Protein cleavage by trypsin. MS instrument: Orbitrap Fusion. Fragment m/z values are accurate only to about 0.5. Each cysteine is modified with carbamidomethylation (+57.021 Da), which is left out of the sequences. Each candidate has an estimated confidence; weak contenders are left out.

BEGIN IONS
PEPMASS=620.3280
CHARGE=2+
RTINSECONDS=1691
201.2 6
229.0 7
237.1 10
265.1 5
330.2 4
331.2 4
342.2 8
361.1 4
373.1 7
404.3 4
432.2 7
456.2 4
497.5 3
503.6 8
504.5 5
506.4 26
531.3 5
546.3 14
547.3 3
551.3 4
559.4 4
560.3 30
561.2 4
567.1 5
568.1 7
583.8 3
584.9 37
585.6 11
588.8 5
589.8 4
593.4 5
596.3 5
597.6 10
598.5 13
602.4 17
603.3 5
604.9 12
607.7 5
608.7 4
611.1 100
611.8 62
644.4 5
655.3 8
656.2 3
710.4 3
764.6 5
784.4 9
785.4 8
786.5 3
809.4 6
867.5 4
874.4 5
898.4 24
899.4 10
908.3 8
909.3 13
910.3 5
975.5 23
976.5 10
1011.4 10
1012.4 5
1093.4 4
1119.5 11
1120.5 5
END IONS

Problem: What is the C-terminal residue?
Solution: Lysine [K].

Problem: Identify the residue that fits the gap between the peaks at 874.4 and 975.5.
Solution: A difference of 101.1 is observed; it matches threonine (T), residue mass 101.0.

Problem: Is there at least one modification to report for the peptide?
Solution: The answer is no.

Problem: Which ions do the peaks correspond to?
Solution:
- 361.1: y(3) +DVK
- 432.2: y(4) +A
- 531.3: y(5) +V
- 644.4: y(6) +L
- 874.4: y(8) +TE
- 975.5: y(9) +T
- 265.1: b(2) +TY
- 596.3: b(5) +TTE
- 1093.4: b(10)
- 237.1: a(2)
- 611.1: precursor-H2O++

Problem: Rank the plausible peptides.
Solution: TYTTELVADVK - 99%

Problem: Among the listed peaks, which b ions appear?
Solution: b2, b5 and b10.

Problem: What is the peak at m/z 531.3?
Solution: Assignment for m/z 531.3: y(5), i.e. the last 5 residues (VADVK), charge 1+.

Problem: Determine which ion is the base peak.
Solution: It is precursor-H2O++ at m/z 611.1: the whole peptide after loss of water.